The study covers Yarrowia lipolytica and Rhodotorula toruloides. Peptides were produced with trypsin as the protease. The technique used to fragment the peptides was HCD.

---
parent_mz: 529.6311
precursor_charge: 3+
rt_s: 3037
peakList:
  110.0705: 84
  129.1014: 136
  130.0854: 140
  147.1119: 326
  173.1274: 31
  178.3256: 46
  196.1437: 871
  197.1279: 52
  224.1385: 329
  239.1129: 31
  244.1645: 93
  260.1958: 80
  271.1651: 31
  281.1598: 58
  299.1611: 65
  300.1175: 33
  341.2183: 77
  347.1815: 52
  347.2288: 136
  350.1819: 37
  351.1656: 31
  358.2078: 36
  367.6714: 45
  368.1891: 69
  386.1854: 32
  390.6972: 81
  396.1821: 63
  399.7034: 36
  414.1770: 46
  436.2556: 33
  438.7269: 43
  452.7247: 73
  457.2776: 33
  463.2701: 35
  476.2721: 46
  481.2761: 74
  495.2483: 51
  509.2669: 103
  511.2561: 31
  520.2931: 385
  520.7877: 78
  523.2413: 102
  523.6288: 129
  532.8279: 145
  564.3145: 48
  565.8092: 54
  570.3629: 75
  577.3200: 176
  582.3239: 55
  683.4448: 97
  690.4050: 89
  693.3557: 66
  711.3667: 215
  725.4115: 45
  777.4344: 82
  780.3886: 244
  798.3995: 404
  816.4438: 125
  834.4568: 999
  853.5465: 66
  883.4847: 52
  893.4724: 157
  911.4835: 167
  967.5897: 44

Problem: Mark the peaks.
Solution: imm(H) = 110.0705 | y1-H2O+ = 129.1014 | y1-NH3+ = 130.0854 | y1+ = 147.1119 | b2+ = 239.1129 | y2+ = 244.1645 | y3+ = 358.2078 | b6++ = 367.6714 | b3+ = 386.1854 | b7++ = 396.1821 | b8++ = 452.7247 | y4+ = 457.2776 | a4+ = 495.2483 | b9++ = 509.2669 | b4+ = 523.2413 | prec-H2O+++ = 523.6288 | y10++ = 532.8279 | b10++ = 565.8092 | y5+ = 570.3629 | y6+ = 683.4448 | y13++ = 725.4115 | y8+ = 853.5465 | y9+ = 967.5897

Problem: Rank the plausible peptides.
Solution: HTFHPNGLLLVNPK
Confidence: 99%

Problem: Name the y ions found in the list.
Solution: y1, y2, y3, y4, y5, y6, y8, y9, y10 and y13.